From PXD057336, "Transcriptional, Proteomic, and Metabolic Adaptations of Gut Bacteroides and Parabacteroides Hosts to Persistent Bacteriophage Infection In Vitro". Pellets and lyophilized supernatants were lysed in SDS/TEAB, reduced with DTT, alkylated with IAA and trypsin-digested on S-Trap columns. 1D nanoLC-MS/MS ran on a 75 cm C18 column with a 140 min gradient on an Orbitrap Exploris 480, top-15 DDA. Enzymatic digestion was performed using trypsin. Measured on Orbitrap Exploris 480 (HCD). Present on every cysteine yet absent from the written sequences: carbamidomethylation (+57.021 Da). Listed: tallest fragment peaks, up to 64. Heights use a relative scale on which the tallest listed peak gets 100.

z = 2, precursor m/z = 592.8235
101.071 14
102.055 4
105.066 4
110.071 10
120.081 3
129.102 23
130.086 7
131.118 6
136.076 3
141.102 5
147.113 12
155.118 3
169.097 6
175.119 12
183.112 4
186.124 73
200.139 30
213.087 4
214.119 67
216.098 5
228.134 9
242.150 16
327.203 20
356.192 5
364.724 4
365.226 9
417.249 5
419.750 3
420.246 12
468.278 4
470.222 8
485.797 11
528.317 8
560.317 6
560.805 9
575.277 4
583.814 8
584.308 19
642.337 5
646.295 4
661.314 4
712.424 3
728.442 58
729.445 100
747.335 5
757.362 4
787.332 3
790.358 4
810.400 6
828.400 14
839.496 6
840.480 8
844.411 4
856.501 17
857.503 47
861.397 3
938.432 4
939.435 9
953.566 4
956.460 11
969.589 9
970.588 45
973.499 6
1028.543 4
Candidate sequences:
1. RALPENELSR	90%
Calculated mass: 1183.6309 Da | Bond coverage: 4 of 9 | Observed mass: 1183.632 Da
Peak assignments: 175.119: y1+, 844.411: y7+, 1028.543: y9+, 810.400: b7+, 583.814: precursor-H2O++, 584.308: precursor-NH3++, 102.055: Imm-E
Apparently also in the isolation window: NLQADHATWK (2+, m/z 592.29): 147.113: y1+, 228.134: b2+, 356.192: b3+, 642.337: y5+, 757.362: y6+, 828.400: y7+, 956.460: y8+